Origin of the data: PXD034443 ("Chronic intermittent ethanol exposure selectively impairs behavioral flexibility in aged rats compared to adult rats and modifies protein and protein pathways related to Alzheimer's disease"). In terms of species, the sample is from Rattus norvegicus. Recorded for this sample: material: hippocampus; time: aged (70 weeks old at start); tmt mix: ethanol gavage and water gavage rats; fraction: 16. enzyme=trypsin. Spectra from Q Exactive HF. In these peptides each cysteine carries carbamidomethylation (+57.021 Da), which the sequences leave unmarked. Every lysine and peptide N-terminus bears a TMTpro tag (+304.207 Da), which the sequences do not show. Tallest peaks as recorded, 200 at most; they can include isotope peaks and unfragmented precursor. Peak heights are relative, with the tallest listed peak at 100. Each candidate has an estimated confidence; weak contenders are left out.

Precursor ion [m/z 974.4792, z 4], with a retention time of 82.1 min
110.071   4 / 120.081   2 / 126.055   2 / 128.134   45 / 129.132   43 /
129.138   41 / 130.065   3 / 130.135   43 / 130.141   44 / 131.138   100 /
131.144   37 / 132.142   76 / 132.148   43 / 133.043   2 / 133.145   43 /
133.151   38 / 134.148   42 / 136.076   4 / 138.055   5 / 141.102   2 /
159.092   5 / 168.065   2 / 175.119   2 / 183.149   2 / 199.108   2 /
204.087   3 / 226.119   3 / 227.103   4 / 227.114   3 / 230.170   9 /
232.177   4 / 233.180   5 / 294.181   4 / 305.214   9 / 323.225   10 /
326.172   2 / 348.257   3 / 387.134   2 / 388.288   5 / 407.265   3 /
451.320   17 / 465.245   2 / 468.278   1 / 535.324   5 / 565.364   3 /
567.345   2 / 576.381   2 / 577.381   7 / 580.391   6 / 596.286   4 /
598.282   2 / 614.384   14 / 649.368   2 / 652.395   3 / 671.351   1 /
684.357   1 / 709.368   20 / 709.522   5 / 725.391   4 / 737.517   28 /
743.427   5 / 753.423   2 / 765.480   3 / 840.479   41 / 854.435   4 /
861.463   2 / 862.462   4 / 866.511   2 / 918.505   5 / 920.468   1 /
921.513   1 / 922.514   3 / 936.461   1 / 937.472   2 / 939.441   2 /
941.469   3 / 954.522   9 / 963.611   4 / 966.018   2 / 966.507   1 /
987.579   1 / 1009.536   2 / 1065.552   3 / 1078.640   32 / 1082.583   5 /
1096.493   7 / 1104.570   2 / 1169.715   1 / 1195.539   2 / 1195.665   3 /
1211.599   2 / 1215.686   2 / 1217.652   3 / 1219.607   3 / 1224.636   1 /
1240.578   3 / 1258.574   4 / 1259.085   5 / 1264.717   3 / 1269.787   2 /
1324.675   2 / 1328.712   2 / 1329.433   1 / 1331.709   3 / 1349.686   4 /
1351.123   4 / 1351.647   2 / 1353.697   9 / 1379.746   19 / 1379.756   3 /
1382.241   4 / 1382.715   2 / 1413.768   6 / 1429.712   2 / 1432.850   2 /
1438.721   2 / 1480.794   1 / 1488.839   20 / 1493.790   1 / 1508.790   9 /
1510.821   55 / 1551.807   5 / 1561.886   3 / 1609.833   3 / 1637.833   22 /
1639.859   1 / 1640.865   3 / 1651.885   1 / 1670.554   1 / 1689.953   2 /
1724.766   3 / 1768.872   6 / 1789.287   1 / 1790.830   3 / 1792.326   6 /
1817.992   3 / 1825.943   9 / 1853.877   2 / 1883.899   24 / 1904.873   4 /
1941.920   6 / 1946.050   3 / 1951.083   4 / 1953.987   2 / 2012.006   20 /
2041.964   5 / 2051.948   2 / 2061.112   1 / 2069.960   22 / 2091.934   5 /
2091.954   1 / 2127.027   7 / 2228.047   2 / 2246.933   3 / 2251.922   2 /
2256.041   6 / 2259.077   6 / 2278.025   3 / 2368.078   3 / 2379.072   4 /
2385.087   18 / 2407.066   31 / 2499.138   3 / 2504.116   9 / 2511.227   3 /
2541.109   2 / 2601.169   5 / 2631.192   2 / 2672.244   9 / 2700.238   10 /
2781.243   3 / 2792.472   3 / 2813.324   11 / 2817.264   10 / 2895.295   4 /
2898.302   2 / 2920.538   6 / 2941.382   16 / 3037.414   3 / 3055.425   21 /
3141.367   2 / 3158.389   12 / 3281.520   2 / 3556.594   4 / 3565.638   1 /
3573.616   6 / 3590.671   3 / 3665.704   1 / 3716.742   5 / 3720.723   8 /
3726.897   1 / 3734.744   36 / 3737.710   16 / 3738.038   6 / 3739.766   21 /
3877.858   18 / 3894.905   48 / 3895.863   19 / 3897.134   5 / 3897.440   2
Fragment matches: 451.320 y_1, 614.384 y_2, 743.427 y_3, 840.479 y_4, 954.522 y_5, 1082.583 y_6, 1195.665 y_7, 1488.839 y_10, 1639.859 y_11, 1825.943 y_12, 2012.006 y_14, 2127.027 y_15, 1258.574 y_18++, 2631.192 y_19, 2817.264 y_20, 3158.389 y_23, 737.517 b_1, 963.611 b_3, 1078.640 b_4, 1264.717 b_5, 1379.746 b_6, 1508.790 b_7, 1637.833 b_8, 1768.872 b_9, 1883.899 b_10, 2069.960 b_12, 2256.041 b_13, 2407.066 b_14, 2504.116 b_15, 2601.169 b_16, 2700.238 b_17, 2813.324 b_18, 2941.382 b_19, 3055.425 b_20, 3281.520 b_22, 1065.552 y_6-NH3, 2499.138 y_18-NH3, 3141.367 y_23-NH3, 2051.948 b_12-H2O, 3037.414 b_20-H2O, 709.522 a_1, 1480.794 a_7, 1609.833 a_8, 2041.964 a_12, 2228.047 a_13, 2379.072 a_14, 2672.244 a_17, 3894.905 parent, 199.108 int(PE-CO), 227.103 int(PE), 294.181 int(PPV), 407.265 int(PPVI), 535.324 int(PPVIQ), 649.368 int(PPVIQN), 136.076 immonium Y, 159.092 immonium W, 305.214 cleaved tag, 128.134 reporter, 129.132 reporter, 129.138 reporter, 130.135 reporter, 130.141 reporter, 131.138 reporter, 131.144 reporter, 132.142 reporter, 132.148 reporter, 133.145 reporter, 133.151 reporter, 134.148 reporter, 1259.085 y_18++ isotope
Match: KPEDWDEEMDGEWEPPVIQNPEYK plus a sodium ion in place of a proton (+21.982 Da), site not determined
Chance of being right: 90%
Protein match: Calreticulin (Calr, P18418)
Residues: 249-272